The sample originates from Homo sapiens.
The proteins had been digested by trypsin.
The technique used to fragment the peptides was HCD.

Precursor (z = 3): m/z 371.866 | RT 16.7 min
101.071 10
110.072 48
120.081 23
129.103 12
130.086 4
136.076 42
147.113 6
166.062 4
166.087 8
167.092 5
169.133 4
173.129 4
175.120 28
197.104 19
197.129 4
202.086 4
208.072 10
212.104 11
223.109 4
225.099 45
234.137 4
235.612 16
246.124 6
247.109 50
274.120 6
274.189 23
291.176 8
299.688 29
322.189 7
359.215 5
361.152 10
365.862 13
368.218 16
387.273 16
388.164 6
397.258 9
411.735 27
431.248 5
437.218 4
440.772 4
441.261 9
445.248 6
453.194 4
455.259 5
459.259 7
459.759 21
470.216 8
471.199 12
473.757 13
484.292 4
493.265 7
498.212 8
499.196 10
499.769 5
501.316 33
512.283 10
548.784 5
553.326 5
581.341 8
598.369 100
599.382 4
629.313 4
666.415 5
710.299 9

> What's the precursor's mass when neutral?
Computed: 1112.576 Da. Method: (m/z − 1.00728) × 3.

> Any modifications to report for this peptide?
No, none.

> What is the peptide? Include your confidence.
QYSHPNIVR (99%)

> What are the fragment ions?
101.07 → a1
110.07 → imm(H)
136.08 → imm(Y)
175.12 → y1
197.10 → int. SH-CO
212.10 → int. PN
225.10 → int. SH
274.12 → b2-H2O
274.19 → y2
291.18 → y5-NH3^2
299.69 → y5^2
361.15 → b3-H2O
365.86 → prec-H2O^3
368.22 → y6^2
387.27 → y3
388.16 → int. YSH
411.74 → y7^2
484.29 → y4-NH3
493.27 → y8^2
498.21 → b4-H2O
499.20 → b4-NH3
501.32 → y4
581.34 → y5-NH3
598.37 → y5
710.30 → b6-NH3

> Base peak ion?
The ion y5 accounts for m/z 598.369: the last 5 residues (PNIVR), charge 1+.

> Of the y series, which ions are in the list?
y1, y2, y3, y4, y5, y6, y7 and y8.

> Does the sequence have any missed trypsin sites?
The peptide contains none.